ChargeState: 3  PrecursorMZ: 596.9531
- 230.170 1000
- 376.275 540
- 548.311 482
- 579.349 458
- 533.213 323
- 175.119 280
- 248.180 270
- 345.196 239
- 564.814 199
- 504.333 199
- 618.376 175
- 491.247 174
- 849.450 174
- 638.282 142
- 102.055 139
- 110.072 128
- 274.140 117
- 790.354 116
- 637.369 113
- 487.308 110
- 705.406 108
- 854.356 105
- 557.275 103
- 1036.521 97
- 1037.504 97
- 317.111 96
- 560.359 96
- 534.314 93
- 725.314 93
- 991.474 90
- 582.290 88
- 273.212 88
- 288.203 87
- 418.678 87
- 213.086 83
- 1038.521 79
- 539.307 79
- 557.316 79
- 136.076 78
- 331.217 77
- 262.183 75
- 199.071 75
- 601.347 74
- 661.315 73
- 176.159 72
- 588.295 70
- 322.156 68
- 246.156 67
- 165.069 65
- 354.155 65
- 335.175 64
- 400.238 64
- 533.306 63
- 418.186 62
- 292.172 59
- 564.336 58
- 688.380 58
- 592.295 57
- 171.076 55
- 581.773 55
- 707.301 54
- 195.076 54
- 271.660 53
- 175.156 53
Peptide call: [+229.1629]-TC[+57.0215]M[+15.9949]SEETSNQK[+229.1629]
ID confidence: confident
Mods: a TMT 6/10/11-plex tag on the N-terminus, carbamidomethylation on C2, oxidation on M3 and a TMT 6/10/11-plex tag on K11 | Calculated monoisotopic mass: 1787.8435 Da | Precursor error: -3.4 ppm | Share of listed intensity explained: 37% | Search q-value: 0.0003 | Protein's organism: Mus musculus | Order not fixed by the main ion series: E6-T7
Matched peaks: tag ion at 230.17, y1 at 376.28, y2 at 504.33, y3 at 618.38, b2 at 491.25, b3 at 638.28, imm. E at 102.06, b5-CH4SO at 790.35, y2-NH3 at 487.31, y4 at 705.41, b5 at 854.36, b4 at 725.31, b1 at 331.22, y3-NH3 at 601.35, b4-CH4SO at 661.32, y4-NH3 at 688.38, b4-H2O at 707.30

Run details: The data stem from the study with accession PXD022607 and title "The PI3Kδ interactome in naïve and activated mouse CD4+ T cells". Organism of origin: Mus musculus. Protease used: trypsin. Note that the data were acquired on Q Exactive Plus with HCD fragmentation.